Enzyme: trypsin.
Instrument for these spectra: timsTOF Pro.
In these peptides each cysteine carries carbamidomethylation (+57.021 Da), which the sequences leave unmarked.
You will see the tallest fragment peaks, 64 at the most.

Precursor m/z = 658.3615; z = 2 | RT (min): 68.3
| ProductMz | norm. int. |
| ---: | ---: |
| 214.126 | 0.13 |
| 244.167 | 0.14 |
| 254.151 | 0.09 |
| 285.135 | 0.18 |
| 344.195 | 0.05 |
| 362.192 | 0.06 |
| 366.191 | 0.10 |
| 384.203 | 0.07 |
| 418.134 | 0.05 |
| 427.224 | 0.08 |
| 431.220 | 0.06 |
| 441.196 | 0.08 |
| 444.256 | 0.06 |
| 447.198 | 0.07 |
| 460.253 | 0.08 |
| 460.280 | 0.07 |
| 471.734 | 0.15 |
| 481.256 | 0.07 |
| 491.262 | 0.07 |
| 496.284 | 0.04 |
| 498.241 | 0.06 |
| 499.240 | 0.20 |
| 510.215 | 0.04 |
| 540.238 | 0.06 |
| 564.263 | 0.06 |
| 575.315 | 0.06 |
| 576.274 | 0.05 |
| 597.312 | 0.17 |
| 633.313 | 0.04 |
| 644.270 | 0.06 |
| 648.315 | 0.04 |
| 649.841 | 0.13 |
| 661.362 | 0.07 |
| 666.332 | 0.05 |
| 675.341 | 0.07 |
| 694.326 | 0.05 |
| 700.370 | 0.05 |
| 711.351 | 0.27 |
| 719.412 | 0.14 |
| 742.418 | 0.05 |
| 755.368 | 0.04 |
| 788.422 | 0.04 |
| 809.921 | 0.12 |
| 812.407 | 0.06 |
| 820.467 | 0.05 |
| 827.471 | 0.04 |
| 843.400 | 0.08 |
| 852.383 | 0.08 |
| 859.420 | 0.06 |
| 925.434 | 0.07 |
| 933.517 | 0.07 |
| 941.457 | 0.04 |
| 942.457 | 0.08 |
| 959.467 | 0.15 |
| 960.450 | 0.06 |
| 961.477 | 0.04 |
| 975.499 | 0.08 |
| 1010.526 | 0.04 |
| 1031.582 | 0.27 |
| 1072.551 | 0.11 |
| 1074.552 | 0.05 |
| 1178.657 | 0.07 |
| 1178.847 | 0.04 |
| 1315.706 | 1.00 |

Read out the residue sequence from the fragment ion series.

The 2+ precursor ion, m/z 658.3615, has neutral mass 1314.708 Da.

Take water plus a proton (19.018) as the start and read the y series from the C-terminus:
y2 244.167: +225.149 = a gap that could be K + P
y 719.412: +475.245 = a stretch of undetermined residues
y 1031.582: +312.170 = a stretch of undetermined residues
y 1178.657: +147.075 = F
Gap between the last y ion and the whole peptide (MH+): 137.06 = H

b ions, from the N-terminus, starting at a proton (1.007):
b2 285.135: +284.128 = a gap that could be F + H
b3 384.203: +99.068 = V
b4 498.241: +114.038 = N
b5 597.312: +99.071 = V
b6 711.351: +114.039 = N
b8 959.467: +248.116 = a gap that could be F + T
b9 1072.551: +113.084 = L/I
Delta mass, final b ion to full peptide (MH+ minus water): 225.15 = a gap that could be K + P

From these steps alone: HFVNVN{248.116}L{225.149}. Mass does not tell L from I, so L stands for either.

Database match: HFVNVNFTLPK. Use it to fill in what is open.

248.116: FT, 248.116 by calculation
225.149: PK, 225.148 by calculation
Total: 1314.708 Da calculated, 1314.708 Da from the precursor.

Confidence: almost certain, 99%
Peak annotations: 1315.706 -> precursor, 711.351 -> b6, 1031.582 -> y9, 285.135 -> b2, 597.312 -> b5, 959.467 -> b8, 471.734 -> b8-NH3++, 244.167 -> y2, 719.412 -> y6, 649.841 -> precursor-NH3++, 1072.551 -> b9, 366.191 -> b3-H2O, 460.253 -> internal-FVNV, 942.457 -> b8-NH3, 384.203 -> b3, 1178.657 -> y10, 498.241 -> b4, 694.326 -> b6-NH3, 941.457 -> b8-H2O